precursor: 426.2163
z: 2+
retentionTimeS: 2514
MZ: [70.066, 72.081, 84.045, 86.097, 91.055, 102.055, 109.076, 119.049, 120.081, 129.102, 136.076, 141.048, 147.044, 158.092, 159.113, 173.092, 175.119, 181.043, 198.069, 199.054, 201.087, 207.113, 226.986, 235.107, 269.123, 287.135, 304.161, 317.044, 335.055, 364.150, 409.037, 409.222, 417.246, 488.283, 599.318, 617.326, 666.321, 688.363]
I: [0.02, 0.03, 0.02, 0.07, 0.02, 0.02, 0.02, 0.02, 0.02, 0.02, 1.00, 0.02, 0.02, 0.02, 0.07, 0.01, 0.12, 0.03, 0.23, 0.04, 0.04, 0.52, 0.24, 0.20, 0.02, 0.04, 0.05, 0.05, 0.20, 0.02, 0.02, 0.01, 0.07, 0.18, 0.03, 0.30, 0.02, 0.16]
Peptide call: YAEAIER
Confidence in the match: almost certain
Other candidates: none close
Mods: none
Calculated mass: 850.4185 Da
Precursor mass error: -0.5 ppm
Explained intensity: 72%
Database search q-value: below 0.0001
Protein: RNA polymerase sigma factor RpoD (rpoD, P26480)
Observed mass: 850.418 Da
Residues whose order the peaks leave open: none
Peaks accounted for: imm Y = 136.076, a2 = 207.113, y5 = 617.326, b2 = 235.107, y4 = 488.283, y6 = 688.363, y1 = 175.119, y3 = 417.246, imm L/I = 86.097, y2 = 304.161, AE internal = 201.087, y2-NH3 = 287.135, y5-H2O = 599.318, b3 = 364.150, imm E = 102.055, imm E-H2O = 84.045, y1-NH3 = 158.092, AE-CO internal = 173.092

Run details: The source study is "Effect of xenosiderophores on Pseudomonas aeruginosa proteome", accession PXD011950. Taxonomy: Pseudomonas aeruginosa PAO1. Sample details: strain: PAO1; material: cell lysate; medium: iron-starvation medium. The protease used was trypsin. Instrument = Q Exactive.